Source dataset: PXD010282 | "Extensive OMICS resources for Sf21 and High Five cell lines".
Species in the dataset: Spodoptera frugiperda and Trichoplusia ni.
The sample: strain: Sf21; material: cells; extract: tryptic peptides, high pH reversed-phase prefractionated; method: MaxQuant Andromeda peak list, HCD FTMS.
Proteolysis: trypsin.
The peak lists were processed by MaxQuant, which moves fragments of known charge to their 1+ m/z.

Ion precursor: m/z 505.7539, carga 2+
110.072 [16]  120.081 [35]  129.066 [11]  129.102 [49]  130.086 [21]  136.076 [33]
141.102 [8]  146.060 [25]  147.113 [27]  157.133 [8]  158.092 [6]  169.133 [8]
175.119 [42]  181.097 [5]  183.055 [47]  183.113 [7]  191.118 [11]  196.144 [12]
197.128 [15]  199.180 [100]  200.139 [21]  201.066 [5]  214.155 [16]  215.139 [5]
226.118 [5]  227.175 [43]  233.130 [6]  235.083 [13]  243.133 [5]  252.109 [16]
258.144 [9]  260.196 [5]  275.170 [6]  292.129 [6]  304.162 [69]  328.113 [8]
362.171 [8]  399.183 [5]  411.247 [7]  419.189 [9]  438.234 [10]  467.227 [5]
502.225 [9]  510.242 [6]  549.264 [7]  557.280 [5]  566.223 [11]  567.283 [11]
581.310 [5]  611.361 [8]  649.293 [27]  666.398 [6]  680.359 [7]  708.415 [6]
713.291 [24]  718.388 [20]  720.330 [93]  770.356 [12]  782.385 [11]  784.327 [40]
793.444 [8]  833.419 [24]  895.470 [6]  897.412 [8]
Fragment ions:
mz,ion
175.119,y1
304.162,y2
419.189,y3
566.223,y4
713.291,y5
784.327,y6
897.412,y7
227.175,b2
158.092,y1-NH3
502.225,y4-CH4SO
649.293,y5-CH4SO
720.330,y6-CH4SO
833.419,y7-CH4SO
199.180,a2
120.081,immonium F
Candidate peptides:
  LLAFM[Oxidation]DER, 99%
Elemental formula: C44H71N11O14S | Precursor error: +2.9 ppm | Explained intensity: 48% | Neutral mass: 1009.493 Da | Stretches of unproven order: none